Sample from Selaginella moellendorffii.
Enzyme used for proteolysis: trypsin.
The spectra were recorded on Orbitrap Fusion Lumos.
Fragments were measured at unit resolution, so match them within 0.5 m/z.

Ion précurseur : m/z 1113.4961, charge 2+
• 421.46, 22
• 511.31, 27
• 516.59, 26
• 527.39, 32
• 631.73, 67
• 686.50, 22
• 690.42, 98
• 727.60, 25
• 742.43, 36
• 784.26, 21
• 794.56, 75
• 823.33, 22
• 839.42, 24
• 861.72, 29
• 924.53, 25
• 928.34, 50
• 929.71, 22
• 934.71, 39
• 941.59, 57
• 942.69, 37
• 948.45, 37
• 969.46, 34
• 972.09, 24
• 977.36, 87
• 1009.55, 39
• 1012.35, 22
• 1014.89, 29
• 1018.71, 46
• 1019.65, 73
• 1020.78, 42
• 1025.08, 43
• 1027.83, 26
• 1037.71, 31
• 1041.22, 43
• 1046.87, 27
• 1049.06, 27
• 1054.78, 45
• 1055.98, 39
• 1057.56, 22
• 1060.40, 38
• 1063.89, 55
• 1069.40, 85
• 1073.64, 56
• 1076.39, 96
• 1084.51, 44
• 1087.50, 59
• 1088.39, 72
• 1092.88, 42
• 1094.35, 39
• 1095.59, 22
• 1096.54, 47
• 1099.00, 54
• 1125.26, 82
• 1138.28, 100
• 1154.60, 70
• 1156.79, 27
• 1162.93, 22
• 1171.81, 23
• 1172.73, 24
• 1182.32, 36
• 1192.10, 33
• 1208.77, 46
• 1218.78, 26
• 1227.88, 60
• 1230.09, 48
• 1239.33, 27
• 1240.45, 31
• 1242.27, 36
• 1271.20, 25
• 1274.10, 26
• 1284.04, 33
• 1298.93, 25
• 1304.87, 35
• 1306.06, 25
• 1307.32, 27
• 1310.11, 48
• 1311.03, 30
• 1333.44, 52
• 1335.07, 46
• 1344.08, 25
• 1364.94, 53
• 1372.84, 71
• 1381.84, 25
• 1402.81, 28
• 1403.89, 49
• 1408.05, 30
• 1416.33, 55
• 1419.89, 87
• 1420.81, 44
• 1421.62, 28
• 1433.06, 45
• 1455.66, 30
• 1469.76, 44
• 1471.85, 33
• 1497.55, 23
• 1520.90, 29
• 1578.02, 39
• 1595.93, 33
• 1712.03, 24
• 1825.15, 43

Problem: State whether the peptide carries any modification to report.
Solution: Yes, the peptide carries acetylation on the N-terminus and oxidation on M11.

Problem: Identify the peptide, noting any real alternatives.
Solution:
- (ac)-SWQTYVDSYLM(ox)YDLGNGR - very high

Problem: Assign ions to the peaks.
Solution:
mz,ion
690.42,b5-H2O
1419.89,y12
794.56,y7
631.73,y6
941.59,y8
1054.78,y9
1420.81,y12 isotope
1009.55,b8
942.69,y8 isotope
1304.87,y11
1595.93,b12
527.39,b4-H2O
1402.81,y12-NH3
1049.06,y17 2+
516.59,y5
924.53,y8-NH3
1306.06,y11 isotope
1172.73,b9